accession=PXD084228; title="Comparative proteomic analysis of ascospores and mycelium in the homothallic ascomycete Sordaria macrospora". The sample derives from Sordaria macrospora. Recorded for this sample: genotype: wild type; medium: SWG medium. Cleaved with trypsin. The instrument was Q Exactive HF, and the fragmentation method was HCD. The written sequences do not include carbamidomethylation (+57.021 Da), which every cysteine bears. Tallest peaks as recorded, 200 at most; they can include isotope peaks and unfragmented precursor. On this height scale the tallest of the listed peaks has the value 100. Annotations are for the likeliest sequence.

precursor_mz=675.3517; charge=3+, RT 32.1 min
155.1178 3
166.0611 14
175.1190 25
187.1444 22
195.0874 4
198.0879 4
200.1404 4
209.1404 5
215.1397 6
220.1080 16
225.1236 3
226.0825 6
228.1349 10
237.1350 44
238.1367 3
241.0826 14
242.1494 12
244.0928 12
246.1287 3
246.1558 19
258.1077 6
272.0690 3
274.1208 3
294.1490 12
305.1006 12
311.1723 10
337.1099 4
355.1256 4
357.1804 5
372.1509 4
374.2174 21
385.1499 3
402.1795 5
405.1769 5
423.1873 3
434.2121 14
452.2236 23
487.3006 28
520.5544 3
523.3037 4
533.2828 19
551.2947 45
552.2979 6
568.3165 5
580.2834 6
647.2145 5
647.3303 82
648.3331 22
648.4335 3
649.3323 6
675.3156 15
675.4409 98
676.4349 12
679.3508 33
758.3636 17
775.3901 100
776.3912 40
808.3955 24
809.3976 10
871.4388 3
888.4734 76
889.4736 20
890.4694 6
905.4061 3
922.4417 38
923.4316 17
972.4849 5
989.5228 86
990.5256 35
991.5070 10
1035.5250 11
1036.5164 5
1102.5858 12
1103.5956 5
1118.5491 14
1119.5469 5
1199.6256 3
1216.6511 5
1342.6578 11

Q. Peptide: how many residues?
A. The peptide is 18 residues long.

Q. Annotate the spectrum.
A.
- y1, 175.12
- y2, 246.16
- y3, 374.22
- y4, 487.30
- y5, 647.33
- y6, 775.39
- y7, 888.47
- y8, 989.52
- y10, 1216.65
- b2, 237.14
- b5, 452.22
- b6, 551.29
- b7, 679.35
- b8, 808.40
- b9, 922.44
- b10, 1035.53
- y6-NH3, 758.36
- y7-NH3, 871.44
- y8-NH3, 972.48
- y10-NH3, 1199.63
- b5-H2O, 434.21
- b6-H2O, 533.28
- b9-NH3, 905.41
- b11-H2O, 1118.55
- a2, 209.14
- LT-CO internal, 187.14
- HG internal, 195.09
- VQ-CO internal, 200.14
- LT internal, 215.14
- EN-H2O internal, 226.08
- VQ internal, 228.13
- LQ internal, 242.15
- EN internal, 244.09
- CL-CO internal, 246.13
- QE internal, 258.11
- CL internal, 274.12
- VQE internal, 357.18
- QEN internal, 372.15
- LQC internal, 402.18
- b2 M+1, 238.14
- b6 M+1, 552.30
- y5 M+1, 648.33
- y5 M+2, 649.33
- y6 M+1, 776.39
- b8 M+1, 809.40
- y7 M+1, 889.47
- y7 M+2, 890.47
- y8 M+1, 990.53
- b11-H2O M+1, 1119.55

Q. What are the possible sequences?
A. VHGGTVQENLTLQCLQAR
Certainty: firm, 99%

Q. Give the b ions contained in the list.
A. b2, b5, b6, b7, b8, b9 and b10.

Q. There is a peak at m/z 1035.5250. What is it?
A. What appears at m/z 1035.5250 is b10, namely the first 10 residues (VHGGTVQENL), charge 1+.

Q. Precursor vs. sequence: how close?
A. Calculated m/z 675.3496 implies an error of +3.1 ppm.

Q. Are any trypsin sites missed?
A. Missed cleavages: none.